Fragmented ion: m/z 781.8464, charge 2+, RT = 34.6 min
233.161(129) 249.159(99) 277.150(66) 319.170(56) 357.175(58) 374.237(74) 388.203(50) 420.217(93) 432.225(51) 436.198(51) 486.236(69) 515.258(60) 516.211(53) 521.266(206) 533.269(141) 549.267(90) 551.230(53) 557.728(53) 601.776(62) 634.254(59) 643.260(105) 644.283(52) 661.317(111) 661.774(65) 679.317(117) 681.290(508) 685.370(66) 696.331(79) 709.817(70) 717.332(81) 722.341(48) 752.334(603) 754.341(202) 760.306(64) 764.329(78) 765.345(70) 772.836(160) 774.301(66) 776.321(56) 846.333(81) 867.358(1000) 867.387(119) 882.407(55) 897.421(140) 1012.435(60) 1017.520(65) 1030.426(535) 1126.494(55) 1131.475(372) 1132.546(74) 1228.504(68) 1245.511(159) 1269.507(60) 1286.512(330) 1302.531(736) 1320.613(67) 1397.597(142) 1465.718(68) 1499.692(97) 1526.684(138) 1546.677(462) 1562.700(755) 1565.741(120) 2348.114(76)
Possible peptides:
#1 FLGNTYDAC[Carbamidomethyl]TTSGR (prob. 99%)
Elemental formula: C65H99N19O24S
Calculated monoisotopic mass: 1561.6831 Da
Precursor mass error: -3.1 ppm
From protein: 72 kDa type IV collagenase (LOC113106043, A0A6P6PP30)
Residues: 355-368
Neutral mass: 1561.678 Da
Order not fixed by the main ion series: F1-L2, S12-R14
Assignments:
233.161 → a2+
319.170 → y3+
420.217 → y4+
432.225 → b4+
515.258 → b5-H2O+
521.266 → y5+
533.269 → b5+
557.728 → y10-NH3++
643.260 → y12-NH3++
681.290 → y6+
696.331 → b6+
752.334 → y7+
772.836 → prec-H2O++
867.358 → y8+
882.407 → b8+
1030.426 → y9+
1131.475 → y10+
1245.511 → y11+
1302.531 → y12+
1397.597 → y13-H2O+

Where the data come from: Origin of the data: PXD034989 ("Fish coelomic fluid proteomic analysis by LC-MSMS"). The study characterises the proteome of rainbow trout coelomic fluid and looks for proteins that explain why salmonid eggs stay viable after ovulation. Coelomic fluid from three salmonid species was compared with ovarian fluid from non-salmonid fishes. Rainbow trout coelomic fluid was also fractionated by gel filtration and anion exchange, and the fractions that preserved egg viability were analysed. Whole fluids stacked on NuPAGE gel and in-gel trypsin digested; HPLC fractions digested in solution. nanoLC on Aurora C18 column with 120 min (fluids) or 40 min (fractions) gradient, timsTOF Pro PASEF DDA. Proteins were subjected to digestion with trypsin. Source instrument: timsTOF Pro.